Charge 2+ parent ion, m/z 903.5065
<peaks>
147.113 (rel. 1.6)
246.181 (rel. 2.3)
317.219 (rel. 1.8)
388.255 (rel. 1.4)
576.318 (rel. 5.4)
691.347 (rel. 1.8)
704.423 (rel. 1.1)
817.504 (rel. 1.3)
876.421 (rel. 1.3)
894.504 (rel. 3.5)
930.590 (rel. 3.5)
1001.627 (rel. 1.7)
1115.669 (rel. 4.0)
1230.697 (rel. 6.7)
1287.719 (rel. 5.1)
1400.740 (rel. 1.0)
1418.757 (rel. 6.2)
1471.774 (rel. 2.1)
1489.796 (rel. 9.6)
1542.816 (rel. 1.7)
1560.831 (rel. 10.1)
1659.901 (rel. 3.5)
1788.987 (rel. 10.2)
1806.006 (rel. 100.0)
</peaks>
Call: RPIHSILIANN[Deamidated]GMAAVK, 99%
Chemical formula: C79H136N24O22S | Theoretical neutral mass: 1804.9982 Da | Matched intensity: 95% | Bonds covered: 11 of 16 | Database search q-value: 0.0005 | Order not shown by the fragments: R1-I6
Fragment annotation: 147.113: y1+, 246.181: y2+, 317.219: y3+, 388.255: y4+, 576.318: y6+, 691.347: y7+, 704.423: b6+, 817.504: b7+, 876.421: y9+, 894.504: precursor-H2O++, 930.590: b8+, 1001.627: b9+, 1115.669: b10+, 1230.697: b11+, 1287.719: b12+, 1400.740: b13-H2O+, 1418.757: b13+, 1471.774: b14-H2O+, 1489.796: b14+, 1542.816: b15-H2O+, 1560.831: b15+, 1659.901: b16+, 1806.006: precursor+

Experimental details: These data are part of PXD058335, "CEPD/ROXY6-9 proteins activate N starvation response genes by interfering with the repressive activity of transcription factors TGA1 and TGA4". Source species: Arabidopsis thaliana. Sample conditions: strain: Col-0; material: root; treatment: biotin 150 µM, 1 h; extract: streptavidin pull-down of biotinylated proteins. Digestion of the proteins employed trypsin. The mass spectrometer used for acquisition was Q Exactive HF. The peak lists were processed by MaxQuant, which moves fragments of known charge to their 1+ m/z.